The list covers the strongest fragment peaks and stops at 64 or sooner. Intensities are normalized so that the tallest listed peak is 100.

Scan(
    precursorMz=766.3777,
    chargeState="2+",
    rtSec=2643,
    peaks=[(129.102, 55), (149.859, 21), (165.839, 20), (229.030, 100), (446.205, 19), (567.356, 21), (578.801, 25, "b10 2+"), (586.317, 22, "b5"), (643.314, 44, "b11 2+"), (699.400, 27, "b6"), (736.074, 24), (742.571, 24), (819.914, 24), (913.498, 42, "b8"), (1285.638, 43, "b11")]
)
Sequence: KKEAELDVNEELD, fairly confident, 90%
Matched intensity: 40%
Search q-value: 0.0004
Protein match: Platelet-activating factor acetylhydrolase IB subunit beta (PAFAH1B1, P43034)
Location: 32-44
Taxon: Homo sapiens
Precursor neutral mass: 1530.741 Da

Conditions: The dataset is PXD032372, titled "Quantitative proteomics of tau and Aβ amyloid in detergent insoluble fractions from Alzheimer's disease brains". The sample was obtained from Homo sapiens. The sample: material: frontal cortex; clinical group: Alzheimer's disease. Proteolysis was carried out with Lys-N. Spectra were acquired by HCD fragmentation; the instrument was Orbitrap Eclipse.